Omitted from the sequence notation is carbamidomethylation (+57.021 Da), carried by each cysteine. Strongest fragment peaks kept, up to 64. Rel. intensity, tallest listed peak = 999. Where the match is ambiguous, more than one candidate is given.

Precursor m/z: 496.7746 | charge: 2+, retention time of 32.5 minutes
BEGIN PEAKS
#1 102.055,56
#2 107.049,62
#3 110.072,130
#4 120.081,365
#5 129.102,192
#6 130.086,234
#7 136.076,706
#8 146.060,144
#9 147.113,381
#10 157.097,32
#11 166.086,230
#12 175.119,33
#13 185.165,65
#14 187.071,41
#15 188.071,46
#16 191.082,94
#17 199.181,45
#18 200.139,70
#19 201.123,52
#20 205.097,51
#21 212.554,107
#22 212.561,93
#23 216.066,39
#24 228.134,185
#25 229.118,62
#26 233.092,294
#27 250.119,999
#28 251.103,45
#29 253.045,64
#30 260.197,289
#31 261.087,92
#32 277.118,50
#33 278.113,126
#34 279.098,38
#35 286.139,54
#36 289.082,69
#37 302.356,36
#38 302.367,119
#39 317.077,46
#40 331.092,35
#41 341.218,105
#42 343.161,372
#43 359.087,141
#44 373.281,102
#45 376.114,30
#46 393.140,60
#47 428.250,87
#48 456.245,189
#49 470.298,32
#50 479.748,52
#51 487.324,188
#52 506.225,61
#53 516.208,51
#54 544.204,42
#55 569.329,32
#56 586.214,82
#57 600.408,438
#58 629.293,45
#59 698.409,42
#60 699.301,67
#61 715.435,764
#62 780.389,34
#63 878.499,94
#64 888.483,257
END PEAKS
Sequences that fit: {"NYDLNILK": "99%"}
Modifications: none | Theoretical neutral mass: 991.5338 Da | Error: +0.8 ppm | Matched intensity: 64% | Bond coverage: 7 of 7 | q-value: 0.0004
Ions assigned: 129.10 (y1-18) | 130.09 (y1-17) | 136.08 (imm. Y) | 147.11 (y1) | 200.14 (int. LN-28) | 201.12 (int. DL-28) | 228.13 (int. LN) | 229.12 (int. DL) | 250.12 (a2) | 251.10 (int. YD-28) | 260.20 (y2) | 261.09 (b2-17) | 278.11 (b2) | 279.10 (int. YD) | 341.22 (int. LNI) | 343.16 (int. DLN) | 373.28 (y3) | 376.11 (b3-17) | 393.14 (b3) | 456.25 (int. DLNI) | 470.30 (y4-17) | 487.32 (y4) | 506.23 (b4) | 600.41 (y5) | 698.41 (y6-17) | 715.44 (y6) | 878.50 (y7)

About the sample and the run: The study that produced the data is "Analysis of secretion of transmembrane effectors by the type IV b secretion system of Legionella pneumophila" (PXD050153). Origin (species): Legionella pneumophila. Enzyme: trypsin. Instrument = Q Exactive; fragmentation = HCD.